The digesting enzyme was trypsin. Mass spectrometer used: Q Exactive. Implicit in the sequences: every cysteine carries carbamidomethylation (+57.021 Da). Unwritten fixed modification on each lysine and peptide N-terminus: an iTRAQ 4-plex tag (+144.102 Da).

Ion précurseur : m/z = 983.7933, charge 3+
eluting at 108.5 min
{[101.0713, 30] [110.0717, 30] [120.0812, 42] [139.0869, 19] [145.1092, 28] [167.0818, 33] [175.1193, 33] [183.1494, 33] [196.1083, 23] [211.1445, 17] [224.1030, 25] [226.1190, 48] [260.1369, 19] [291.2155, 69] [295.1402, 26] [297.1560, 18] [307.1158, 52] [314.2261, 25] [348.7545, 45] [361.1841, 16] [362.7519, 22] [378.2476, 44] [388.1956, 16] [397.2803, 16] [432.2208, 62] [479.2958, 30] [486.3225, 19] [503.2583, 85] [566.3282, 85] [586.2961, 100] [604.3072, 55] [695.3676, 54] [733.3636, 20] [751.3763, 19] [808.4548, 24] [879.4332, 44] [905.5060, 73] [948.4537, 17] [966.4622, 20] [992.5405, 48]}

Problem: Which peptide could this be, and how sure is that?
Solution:
1) DTAATFQSVDGS[Phospho]PQAEQSPLESTSK, highly likely

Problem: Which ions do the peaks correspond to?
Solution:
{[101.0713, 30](imm Q) [110.0717, 30](?) [120.0812, 42](imm F) [139.0869, 19](?) [145.1092, 28](whole tag) [167.0818, 33](?) [175.1193, 33](?) [183.1494, 33](internal PL-CO) [196.1083, 23](?) [211.1445, 17](internal PL) [224.1030, 25](?) [226.1190, 48](internal PQ) [260.1369, 19](b(1)) [291.2155, 69](y(1)) [295.1402, 26](?) [297.1560, 18](internal PQA) [307.1158, 52](?) [314.2261, 25](?) [348.7545, 45](?) [361.1841, 16](b(2)) [362.7519, 22](?) [378.2476, 44](y(2)) [388.1956, 16](?) [397.2803, 16](?) [432.2208, 62](b(3)) [479.2958, 30](y(3)) [486.3225, 19](?) [503.2583, 85](b(4)) [566.3282, 85](y(4)) [586.2961, 100](b(5)-H2O) [604.3072, 55](b(5)) [695.3676, 54](y(5)) [733.3636, 20](b(6)-H2O) [751.3763, 19](b(6)) [808.4548, 24](y(6)) [879.4332, 44](b(7)) [905.5060, 73](y(7)) [948.4537, 17](b(8)-H2O) [966.4622, 20](b(8)) [992.5405, 48](y(8))}

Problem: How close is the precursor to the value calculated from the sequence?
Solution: The mass error is +1.7 ppm, as the calculated m/z is 983.7917.

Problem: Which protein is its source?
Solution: Zinc finger C3HC-type protein 1 (Zc3hc1, Q80YV2), residues 51 to 75.